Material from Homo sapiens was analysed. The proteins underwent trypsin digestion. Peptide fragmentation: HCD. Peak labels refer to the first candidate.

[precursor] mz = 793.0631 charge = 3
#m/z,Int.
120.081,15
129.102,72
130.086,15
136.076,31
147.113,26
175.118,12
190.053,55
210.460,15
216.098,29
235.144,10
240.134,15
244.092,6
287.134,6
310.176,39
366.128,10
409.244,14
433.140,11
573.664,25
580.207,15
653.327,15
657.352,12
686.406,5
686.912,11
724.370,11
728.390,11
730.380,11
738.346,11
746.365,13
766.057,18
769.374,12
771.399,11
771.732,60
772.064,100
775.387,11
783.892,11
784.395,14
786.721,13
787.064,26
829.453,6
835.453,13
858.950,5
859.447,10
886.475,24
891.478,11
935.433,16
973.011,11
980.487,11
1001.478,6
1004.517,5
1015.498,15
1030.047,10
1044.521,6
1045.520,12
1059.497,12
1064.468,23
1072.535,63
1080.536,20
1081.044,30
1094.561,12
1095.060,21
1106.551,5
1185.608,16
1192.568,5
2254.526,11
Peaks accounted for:
120.08	imm F
129.10	y1-H2O
130.09	y1-NH3
136.08	imm Y
147.11	y1
190.05	b1
216.10	internal EN-CO
244.09	internal EN
310.18	y2
409.24	y3
433.14	b3
580.21	b4
653.33	b10(2+)
657.35	y12(2+)
728.39	y6
746.37	b12(2+)
771.73	precursor-CH4SO(3+)
772.06	precursor-CH4SO(3+) 13C
787.06	precursor-H2O(3+)
829.45	y7
835.45	y15(2+)
886.48	y8
935.43	b7
973.01	y17(2+)
1015.50	y9
1030.05	y18(2+)
1064.47	b8
1072.54	y10
1094.56	y19(2+)
1095.06	y19(2+) 13C
1185.61	y11
1192.57	b9
Top hit: [Acetyl]-M[Oxidation]ENFQKVEKIGEGTYGVVYK (confidence 0.99)
Elemental formula: C107H165N25O34S
Calculated mass: 2376.1671 Da
Bond coverage: 16 of 19
Protein: Cyclin-dependent kinase 2 (CDK2, P24941)
Species: Homo sapiens